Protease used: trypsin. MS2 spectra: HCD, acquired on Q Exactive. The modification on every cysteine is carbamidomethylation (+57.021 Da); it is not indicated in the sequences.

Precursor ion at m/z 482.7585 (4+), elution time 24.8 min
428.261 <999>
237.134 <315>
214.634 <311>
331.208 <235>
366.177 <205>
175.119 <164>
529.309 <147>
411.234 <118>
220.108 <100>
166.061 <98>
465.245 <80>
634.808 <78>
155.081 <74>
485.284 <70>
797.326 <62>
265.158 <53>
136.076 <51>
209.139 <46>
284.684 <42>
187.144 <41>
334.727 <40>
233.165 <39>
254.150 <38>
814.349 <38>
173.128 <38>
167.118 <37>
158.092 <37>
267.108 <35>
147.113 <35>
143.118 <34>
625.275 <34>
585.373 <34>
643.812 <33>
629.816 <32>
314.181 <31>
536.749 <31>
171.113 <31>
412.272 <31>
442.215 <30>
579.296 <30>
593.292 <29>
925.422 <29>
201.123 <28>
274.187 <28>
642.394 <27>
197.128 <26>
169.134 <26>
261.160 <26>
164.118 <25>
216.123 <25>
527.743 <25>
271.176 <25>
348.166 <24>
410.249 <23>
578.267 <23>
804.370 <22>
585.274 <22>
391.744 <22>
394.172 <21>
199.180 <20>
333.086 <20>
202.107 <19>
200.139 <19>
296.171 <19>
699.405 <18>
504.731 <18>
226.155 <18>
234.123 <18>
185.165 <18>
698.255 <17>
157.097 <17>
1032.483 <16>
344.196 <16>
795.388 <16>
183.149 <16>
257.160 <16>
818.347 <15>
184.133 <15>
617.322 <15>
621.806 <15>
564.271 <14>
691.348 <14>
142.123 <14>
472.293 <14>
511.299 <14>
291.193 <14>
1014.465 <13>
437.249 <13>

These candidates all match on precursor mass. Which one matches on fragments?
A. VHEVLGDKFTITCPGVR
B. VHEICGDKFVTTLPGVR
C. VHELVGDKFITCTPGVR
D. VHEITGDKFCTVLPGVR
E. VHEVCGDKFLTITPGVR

E, VHEVCGDKFLTITPGVR.

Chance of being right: 0.99
Ions assigned:
155.081  internal-PG
157.097  internal-GV
158.092  y1-NH3
175.119  y1
209.139  a2
214.634  y4++
233.165  internal-FL-CO
237.134  b2
254.150  internal-PGV
257.160  y2-NH3
261.160  internal-FL
265.158  y5++
267.108  internal-HE
274.187  y2
314.181  y3-NH3
331.208  y3
333.086  internal-CGD
348.166  b3-H2O
366.177  b3
410.249  y4-H2O
411.234  y4-NH3
428.261  y4
437.249  a4
465.245  b4
511.299  y5-H2O
527.743  b9-H2O++
529.309  y5
536.749  b9++
593.292  b10++
625.275  b5
634.808  b11-H2O++
642.394  y6
643.812  b11++
691.348  b12-H2O++
797.326  b7
925.422  b8